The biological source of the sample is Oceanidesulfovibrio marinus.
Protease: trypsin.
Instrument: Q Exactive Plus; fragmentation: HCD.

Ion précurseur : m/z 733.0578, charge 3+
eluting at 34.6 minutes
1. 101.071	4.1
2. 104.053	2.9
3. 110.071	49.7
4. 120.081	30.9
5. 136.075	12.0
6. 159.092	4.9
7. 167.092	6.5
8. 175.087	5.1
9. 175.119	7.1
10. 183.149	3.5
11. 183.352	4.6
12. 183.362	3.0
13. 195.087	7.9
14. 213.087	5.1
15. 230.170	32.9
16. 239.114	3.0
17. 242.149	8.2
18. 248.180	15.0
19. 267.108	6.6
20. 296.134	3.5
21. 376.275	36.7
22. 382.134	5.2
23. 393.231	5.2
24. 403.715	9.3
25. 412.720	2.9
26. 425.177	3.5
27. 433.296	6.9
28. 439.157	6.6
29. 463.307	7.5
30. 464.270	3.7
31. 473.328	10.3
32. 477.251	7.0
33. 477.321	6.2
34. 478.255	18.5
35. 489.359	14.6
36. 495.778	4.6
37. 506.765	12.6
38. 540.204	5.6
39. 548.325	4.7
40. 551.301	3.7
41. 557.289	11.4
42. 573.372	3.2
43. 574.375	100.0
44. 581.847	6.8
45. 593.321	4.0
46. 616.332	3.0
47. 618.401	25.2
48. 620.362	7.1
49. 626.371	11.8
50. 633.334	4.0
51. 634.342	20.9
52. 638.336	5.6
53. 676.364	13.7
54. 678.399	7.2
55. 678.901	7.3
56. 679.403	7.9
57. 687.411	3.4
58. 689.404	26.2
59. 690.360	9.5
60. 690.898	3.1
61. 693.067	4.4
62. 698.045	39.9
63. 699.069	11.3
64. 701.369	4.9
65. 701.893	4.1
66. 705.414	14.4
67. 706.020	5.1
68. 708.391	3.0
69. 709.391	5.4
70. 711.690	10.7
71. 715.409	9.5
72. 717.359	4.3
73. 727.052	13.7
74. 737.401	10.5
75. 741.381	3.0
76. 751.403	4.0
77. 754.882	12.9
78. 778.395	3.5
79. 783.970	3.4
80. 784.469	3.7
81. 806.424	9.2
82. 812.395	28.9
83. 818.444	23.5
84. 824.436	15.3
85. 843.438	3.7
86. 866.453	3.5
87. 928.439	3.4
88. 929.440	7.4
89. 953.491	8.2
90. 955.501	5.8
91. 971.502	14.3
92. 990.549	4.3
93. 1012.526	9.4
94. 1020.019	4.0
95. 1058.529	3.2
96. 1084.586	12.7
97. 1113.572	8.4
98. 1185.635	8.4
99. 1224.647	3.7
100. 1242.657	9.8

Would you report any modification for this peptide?
Yes, the peptide carries a TMT 6/10/11-plex tag on the N-terminus and a TMT 6/10/11-plex tag on K16.

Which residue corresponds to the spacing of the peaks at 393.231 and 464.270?
The spacing comes out at 71.039. That corresponds to alanine (A), residue mass 71.037.

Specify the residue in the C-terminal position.
It is lysine (K).

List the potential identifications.
1) [+229.1629]-YASSVSFITGHEDPTK[+229.1629] (99%)

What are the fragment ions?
[(376.275, "y1"), (477.321, "y2"), (574.375, "y3"), (689.404, "y4"), (818.444, "y5"), (955.501, "y6"), (478.255, "y6++"), (1012.526, "y7"), (506.765, "y7++"), (1113.572, "y8"), (557.289, "y8++"), (393.231, "b1"), (464.270, "b2"), (551.301, "b3"), (638.336, "b4"), (737.401, "b5"), (824.436, "b6"), (971.502, "b7"), (1084.586, "b8"), (1185.635, "b9"), (1242.657, "b10"), (690.360, "b11++"), (754.882, "b12++"), (812.395, "b13++"), (806.424, "b6-H2O"), (953.491, "b7-H2O"), (1224.647, "b10-H2O"), (727.052, "parent-H2O+++"), (167.092, "int(GH-CO)"), (195.087, "int(GH)"), (213.087, "int(DP)"), (239.114, "int(HE-CO)"), (267.108, "int(HE)"), (296.134, "int(TGH)"), (382.134, "int(HED)"), (425.177, "int(TGHE)"), (439.157, "int(GHED)"), (110.071, "H immonium"), (120.081, "F immonium"), (136.075, "Y immonium"), (230.170, "intact tag")]

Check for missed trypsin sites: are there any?
There are none.

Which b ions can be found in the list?
b1, b2, b3, b4, b5, b6, b7, b8, b9, b10, b11, b12 and b13.

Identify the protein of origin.
uroporphyrinogen-III C-methyltransferase (cobA, A0ABX6NLR4), residues 134 to 149.

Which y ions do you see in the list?
y1, y2, y3, y4, y5, y6, y7 and y8.